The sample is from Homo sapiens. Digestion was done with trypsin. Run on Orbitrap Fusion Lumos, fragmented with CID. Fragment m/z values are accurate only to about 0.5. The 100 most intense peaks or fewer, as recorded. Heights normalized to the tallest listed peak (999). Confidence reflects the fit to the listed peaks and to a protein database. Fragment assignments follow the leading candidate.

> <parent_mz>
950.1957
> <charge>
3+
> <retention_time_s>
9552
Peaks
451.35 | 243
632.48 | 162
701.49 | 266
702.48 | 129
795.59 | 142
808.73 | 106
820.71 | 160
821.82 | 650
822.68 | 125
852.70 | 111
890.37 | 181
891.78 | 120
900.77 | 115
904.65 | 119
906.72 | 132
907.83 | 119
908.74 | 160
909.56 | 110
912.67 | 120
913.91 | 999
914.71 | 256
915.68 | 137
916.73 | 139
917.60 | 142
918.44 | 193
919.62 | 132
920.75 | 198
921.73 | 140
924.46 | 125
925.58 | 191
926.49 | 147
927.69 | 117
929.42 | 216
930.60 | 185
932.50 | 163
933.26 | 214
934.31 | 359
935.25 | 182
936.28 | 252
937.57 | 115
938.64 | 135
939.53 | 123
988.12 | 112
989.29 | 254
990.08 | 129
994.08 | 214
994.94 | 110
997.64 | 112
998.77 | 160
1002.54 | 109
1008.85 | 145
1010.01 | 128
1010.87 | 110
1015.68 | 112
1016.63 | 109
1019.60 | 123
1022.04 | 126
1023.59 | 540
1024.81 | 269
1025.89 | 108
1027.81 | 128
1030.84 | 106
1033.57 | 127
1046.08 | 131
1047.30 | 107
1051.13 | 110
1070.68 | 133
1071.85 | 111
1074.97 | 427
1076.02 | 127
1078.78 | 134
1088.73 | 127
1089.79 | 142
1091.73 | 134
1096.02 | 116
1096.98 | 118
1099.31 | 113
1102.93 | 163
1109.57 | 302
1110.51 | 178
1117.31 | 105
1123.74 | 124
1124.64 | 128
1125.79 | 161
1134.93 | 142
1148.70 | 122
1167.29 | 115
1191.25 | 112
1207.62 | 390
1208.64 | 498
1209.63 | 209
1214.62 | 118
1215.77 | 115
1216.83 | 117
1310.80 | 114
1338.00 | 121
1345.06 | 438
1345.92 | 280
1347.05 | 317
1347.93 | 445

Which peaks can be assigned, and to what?
701.49 y5
1207.62 y9
820.71 y10^2+
913.91 y11^2+
1027.81 y13^2+
1109.57 y14^2+
632.48 b3
795.59 b4
1023.59 b6
821.82 b8^2+
1074.97 b12^2+
1338.00 b16^2+
702.48 y5 M+1

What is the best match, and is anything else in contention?
[TMTpro]-LVDYIDWK[TMTpro]PFFDVWQLR, probability 0.99

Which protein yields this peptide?
Methionine synthase (MTR, Q99707), residues 969 to 985.

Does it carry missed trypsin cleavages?
No site was missed.